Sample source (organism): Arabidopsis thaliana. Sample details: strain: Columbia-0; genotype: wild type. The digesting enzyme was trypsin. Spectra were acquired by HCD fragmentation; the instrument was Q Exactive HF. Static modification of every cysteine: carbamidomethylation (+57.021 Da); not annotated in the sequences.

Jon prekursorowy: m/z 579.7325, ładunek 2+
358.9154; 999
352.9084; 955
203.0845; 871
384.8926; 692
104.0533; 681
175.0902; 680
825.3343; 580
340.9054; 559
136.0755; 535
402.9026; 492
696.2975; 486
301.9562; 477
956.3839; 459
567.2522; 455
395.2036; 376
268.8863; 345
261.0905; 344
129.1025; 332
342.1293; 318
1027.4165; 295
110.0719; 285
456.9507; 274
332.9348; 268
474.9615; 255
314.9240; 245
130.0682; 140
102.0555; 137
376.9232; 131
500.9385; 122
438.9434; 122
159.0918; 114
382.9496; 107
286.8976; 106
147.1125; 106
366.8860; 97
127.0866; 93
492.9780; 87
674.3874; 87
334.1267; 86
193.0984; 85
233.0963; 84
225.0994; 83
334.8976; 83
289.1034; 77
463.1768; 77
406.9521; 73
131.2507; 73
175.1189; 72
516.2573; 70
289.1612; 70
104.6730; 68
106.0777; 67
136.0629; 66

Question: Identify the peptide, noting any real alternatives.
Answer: MAMEEGDYGR
Estimated confidence: high, 99%
Other possibilities: -

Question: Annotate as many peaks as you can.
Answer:
102.0555,imm E
104.0533,imm M
136.0755,imm Y
175.0902,a2
175.1189,y1
203.0845,b2
334.1267,b3
395.2036,y3
463.1768,b4
567.2522,y5
696.2975,y6
825.3343,y7
956.3839,y8
1027.4165,y9

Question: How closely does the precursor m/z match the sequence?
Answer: The m/z calculates to 579.7313, so the error is +2.0 ppm.

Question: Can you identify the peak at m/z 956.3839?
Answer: The peak at m/z 956.3839 belongs to y8, i.e. the last 8 residues (MEEGDYGR), charge 1+.